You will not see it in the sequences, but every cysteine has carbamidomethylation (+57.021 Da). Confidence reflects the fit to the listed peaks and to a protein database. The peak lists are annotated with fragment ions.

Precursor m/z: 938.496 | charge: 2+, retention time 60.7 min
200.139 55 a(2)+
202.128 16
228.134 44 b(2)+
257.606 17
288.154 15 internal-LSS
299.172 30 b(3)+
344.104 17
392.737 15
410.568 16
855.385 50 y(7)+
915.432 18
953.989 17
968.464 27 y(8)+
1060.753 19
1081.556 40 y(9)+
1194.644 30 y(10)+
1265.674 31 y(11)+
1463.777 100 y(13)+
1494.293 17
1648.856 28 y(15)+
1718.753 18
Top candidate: NLANPTALLLSSMMMLR
Conf.: high
Modifications: none
Elemental formula: C80H142N22O23S3
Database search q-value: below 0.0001
From protein: Isocitrate dehydrogenase [NAD] subunit 2, mitochondrial (CTHT_0033640, G0S5U4)
Organism: Chaetomium thermophilum
Precursor neutral mass: 1874.977 Da

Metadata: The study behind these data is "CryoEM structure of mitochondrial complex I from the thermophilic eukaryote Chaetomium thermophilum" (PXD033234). This sample is of Thermochaetoides thermophila origin. Sample conditions: material: purified mitochondrial complex I. Enzyme: trypsin. Fragmentation was carried out by HCD, with Orbitrap Fusion Lumos as the instrument.